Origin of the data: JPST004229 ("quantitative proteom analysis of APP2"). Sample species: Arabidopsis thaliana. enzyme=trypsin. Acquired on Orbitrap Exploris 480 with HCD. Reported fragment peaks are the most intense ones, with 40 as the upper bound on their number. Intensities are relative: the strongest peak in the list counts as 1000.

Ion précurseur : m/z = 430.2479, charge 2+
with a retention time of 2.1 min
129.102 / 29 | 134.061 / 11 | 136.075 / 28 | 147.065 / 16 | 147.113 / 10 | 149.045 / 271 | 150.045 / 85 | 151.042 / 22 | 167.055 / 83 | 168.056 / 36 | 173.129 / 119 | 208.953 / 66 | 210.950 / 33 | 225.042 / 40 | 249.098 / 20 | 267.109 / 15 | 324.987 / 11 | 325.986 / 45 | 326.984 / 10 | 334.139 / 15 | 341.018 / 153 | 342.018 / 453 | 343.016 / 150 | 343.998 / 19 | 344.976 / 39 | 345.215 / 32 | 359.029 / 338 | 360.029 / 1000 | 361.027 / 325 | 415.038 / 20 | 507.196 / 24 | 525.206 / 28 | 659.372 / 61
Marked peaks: 147.11 is y1+; 345.22 is y3+; 659.37 is y6+; 129.10 is y1-H2O+; 173.13 is a2+
Interpretation: SIGEKPTK (prob. 0.90)
Share of listed intensity explained: 7% | Neutral mass: 858.481 Da | Order not fixed by the main ion series: S1-I2, G3-K5, P6-T7